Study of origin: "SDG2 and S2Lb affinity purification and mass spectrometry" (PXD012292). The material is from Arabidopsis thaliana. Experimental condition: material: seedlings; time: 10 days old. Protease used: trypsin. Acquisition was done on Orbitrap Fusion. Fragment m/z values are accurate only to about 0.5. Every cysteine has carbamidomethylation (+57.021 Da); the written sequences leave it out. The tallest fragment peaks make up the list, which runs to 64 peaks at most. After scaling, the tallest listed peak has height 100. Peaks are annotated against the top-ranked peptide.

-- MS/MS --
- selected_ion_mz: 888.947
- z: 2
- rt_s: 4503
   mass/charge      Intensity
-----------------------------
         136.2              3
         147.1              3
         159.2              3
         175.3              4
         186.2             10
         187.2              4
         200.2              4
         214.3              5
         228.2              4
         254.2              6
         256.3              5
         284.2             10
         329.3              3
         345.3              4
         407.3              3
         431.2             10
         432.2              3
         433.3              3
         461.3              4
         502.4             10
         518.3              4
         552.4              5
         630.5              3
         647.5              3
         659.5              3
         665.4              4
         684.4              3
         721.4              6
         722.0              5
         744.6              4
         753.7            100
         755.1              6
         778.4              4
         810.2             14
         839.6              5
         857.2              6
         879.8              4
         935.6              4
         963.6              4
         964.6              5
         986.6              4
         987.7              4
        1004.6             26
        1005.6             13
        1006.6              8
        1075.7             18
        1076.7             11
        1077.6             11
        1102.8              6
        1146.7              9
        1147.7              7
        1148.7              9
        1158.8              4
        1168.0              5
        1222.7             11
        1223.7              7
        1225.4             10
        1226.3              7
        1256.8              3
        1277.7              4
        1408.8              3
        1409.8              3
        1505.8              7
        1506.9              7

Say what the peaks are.
147.1 [y1]; 254.2 [b3-H2O]; 552.4 [y6]; 647.5 [y7-H2O]; 665.4 [y7]; 684.4 [b6-H2O]; 753.7 [y14++]; 810.2 [y15++]; 986.6 [y10-H2O]; 1004.6 [y10]; 1005.6 [y10 isotope]; 1075.7 [y11]; 1076.7 [y11 isotope]; 1222.7 [y12]; 1223.7 [y12 isotope]; 1408.8 [y13]; 1409.8 [y13 isotope]; 1505.8 [y14]; 1506.9 [y14 isotope]

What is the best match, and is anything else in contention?
GTLPWM[Oxidation]APELLSGSSSK
Confidence: very high
Could also be: none close

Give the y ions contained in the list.
y1, y6, y7, y10, y11, y12, y13, y14 and y15.

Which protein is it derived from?
RAF-like serine/threonine-protein kinase 24 (RAF24, O64768), residues 1142 to 1158; it is shared, with other genes numbering 3.

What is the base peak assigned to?
Ion: y14++. m/z: 753.7. Corresponds to the last 14 residues (PWMAPELLSGSSSK), charge 2+.

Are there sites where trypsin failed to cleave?
None were missed.